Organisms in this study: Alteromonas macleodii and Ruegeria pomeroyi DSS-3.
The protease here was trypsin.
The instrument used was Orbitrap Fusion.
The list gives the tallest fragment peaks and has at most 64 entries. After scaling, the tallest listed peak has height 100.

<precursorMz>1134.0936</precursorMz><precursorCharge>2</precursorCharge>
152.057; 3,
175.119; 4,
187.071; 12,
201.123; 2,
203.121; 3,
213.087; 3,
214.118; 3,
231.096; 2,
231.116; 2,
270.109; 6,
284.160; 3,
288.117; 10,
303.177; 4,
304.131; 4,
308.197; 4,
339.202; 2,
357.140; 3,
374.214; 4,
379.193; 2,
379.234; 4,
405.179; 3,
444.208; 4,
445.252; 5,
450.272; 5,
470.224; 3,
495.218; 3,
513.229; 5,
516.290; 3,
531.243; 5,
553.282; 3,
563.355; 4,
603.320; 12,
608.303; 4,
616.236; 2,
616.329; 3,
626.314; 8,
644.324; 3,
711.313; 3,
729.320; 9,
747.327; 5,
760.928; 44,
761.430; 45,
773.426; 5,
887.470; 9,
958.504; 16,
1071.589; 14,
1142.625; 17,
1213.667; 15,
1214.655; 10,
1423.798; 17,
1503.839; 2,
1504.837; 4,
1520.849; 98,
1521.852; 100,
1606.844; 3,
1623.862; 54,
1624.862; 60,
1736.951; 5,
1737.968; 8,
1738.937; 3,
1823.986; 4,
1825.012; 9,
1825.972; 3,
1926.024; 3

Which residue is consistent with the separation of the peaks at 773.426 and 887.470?
Spacing 114.044 -> asparagine (N), residue mass 114.043.

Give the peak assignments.
- y1, 175.119
- int GE, 187.071
- int SI, 201.123
- int ET-H2O, 213.087
- b3, 214.118
- int ET, 231.096
- int GET-H2O, 270.109
- int GET, 288.117
- y3, 303.177
- int SIC, 304.131
- int PPL, 308.197
- y4, 374.214
- int PPLA, 379.234
- int TSIC, 405.179
- b5, 444.208
- y5, 445.252
- int PPLAA, 450.272
- b6-H2O, 513.229
- y6, 516.290
- b6, 531.243
- int PPLAAI, 563.355
- y7, 603.320
- a7, 616.329
- b7-H2O, 626.314
- b7, 644.324
- b8-H2O, 729.320
- b8, 747.327
- y17++, 760.928
- y17++ M+1, 761.430
- y9, 773.426
- y10, 887.470
- y11, 958.504
- y12, 1071.589
- y13, 1142.625
- y14, 1213.667
- y16, 1423.798
- y17-NH3, 1503.839
- y17, 1520.849
- y17 M+1, 1521.852
- y18-NH3, 1606.844
- y18, 1623.862
- y18 M+1, 1624.862
- y19, 1736.951
- y19 M+1, 1737.968
- y20, 1823.986

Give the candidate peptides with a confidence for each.
GVGETSICPPLAAIANAVSAAAGAR
Confidence: very strong

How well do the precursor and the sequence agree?
The m/z calculates to 1134.0943, so the error is -0.6 ppm.

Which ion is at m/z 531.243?
That peak, m/z 531.243, is b6: the first 6 residues (GVGETS), charge 1+.

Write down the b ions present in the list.
b3, b5, b6, b7 and b8.

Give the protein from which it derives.
Xanthine dehydrogenase family protein, large subunit (SPOA0414, Q5LKG7, Ruegeria pomeroyi), residues 710 to 734.